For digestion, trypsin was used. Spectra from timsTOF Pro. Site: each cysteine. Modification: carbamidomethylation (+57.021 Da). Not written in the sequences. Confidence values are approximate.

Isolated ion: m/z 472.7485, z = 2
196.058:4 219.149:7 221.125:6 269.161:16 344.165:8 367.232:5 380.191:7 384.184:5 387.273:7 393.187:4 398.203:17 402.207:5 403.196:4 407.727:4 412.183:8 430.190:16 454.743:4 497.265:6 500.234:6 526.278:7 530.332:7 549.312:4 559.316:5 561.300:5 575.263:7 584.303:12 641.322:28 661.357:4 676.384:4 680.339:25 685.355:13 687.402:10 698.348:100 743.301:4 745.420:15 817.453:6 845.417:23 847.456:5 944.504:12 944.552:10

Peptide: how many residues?
Residue count: 9.

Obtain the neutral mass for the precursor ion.
Mass (neutral) 943.482 Da, computed as (m/z − 1.00728) × 2.

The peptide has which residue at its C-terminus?
H, that is, histidine.

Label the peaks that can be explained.
219.149 a2; 269.161 y2; 380.191 y3-H2O; 398.203 y3; 497.265 y4; 584.303 y5; 641.322 y6; 680.339 y7-H2O; 698.348 y7; 845.417 y8

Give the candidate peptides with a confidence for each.
VFGGSVELH - 90%